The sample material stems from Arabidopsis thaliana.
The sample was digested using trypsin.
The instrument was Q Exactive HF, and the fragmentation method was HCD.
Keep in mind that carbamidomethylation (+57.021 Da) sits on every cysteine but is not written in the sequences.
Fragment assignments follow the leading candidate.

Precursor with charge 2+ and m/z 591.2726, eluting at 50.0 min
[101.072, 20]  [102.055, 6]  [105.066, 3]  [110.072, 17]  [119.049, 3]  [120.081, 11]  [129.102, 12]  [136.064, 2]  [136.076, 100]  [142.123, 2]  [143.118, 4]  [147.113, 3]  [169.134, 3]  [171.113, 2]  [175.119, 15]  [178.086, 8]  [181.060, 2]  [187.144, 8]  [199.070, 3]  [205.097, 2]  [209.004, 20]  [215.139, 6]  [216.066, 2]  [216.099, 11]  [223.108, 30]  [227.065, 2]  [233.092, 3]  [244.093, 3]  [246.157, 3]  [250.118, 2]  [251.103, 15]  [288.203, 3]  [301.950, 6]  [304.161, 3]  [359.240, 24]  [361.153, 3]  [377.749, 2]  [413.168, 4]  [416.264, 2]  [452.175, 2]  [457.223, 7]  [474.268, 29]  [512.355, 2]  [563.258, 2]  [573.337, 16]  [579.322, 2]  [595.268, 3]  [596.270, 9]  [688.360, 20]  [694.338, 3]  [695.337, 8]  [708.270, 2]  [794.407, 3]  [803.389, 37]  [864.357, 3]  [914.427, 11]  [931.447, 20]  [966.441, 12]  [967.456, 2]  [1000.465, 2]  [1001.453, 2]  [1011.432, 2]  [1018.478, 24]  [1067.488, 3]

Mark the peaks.
101.072 (imm Q); 136.076 (imm Y); 175.119 (y1); 216.099 (internal-SQ); 223.108 (a2); 233.092 (b2-18); 244.093 (internal-QD); 251.103 (b2); 288.203 (y2); 359.240 (y3); 361.153 (b3-18); 457.223 (y8-18^2+); 474.268 (y4); 573.337 (y5); 688.360 (y6); 803.389 (y7); 914.427 (y8-17); 931.447 (y8); 1000.465 (y9-18); 1001.453 (y9-17); 1018.478 (y9)

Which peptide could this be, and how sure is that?
YSQDDVDALR 90%

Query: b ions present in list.
b2.

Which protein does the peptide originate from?
Zinc finger CCCH domain-containing protein 64 (At5g56900, Q84WU9), residues 135 to 144 (shared; other genes: 4).

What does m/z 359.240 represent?
The signal at m/z 359.240 is annotated y3: the last 3 residues (ALR), charge 1+.

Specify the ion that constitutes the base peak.
The ion imm Y accounts for m/z 136.076: the immonium ion of tyrosine.